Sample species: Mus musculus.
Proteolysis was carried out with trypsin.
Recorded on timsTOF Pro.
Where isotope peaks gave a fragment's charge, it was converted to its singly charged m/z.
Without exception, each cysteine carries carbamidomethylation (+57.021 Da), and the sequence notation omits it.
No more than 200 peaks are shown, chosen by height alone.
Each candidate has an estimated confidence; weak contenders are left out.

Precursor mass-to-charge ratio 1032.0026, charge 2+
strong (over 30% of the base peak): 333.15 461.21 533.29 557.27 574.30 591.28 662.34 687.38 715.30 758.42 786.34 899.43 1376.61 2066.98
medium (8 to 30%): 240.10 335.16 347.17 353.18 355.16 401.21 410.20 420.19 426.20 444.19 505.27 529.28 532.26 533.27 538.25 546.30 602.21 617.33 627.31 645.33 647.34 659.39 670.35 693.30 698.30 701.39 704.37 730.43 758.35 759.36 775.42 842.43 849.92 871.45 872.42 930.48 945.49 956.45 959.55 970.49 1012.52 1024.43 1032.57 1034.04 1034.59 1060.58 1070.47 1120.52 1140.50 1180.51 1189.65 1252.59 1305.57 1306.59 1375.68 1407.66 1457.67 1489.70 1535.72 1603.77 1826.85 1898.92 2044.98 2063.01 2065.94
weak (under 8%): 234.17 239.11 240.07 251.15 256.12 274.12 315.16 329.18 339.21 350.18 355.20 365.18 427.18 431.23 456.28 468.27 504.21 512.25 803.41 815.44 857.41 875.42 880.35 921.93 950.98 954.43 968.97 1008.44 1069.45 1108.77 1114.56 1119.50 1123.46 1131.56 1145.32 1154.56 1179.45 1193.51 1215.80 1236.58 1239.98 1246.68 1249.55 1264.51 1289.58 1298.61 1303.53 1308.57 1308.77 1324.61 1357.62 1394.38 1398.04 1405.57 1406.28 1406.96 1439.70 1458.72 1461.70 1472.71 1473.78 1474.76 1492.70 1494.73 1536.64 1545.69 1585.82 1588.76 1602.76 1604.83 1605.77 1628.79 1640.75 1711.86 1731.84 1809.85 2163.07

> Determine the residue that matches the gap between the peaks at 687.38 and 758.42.
The step is 71.04; alanine (A) has residue mass 71.04 and matches it.

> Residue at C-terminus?
It is phenylalanine (F).

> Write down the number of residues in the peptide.
18 residues long.

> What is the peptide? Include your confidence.
GFQQILAGEYDHLPEQAF
Confidence in the match: very high

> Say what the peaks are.
- 333.15: b3
- 347.17: y3-H2O
- 355.16: internal PEQ
- 365.18: y3
- 426.20: internal PEQA
- 444.19: b4-NH3
- 461.21: b4
- 546.30: a5
- 557.27: b5-NH3
- 574.30: b5
- 591.28: y5
- 659.39: a6
- 670.35: b6-NH3
- 687.38: b6
- 704.37: y6
- 730.43: a7
- 758.42: b7
- 815.44: b8
- 849.92: b15^2
- 857.41: y15-NH3^2
- 956.45: y8
- 1119.50: y9
- 1305.57: y11
- 1376.61: y12
- 1472.71: b13
- 1489.70: y13
- 1602.76: y14
- 1809.85: b16-NH3
- 1826.85: b16

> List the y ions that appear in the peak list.
y3, y5, y6, y8, y9, y11, y12, y13 and y14.

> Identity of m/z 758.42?
Assignment for m/z 758.42: b7, i.e. the first 7 residues (GFQQILA), charge 1+.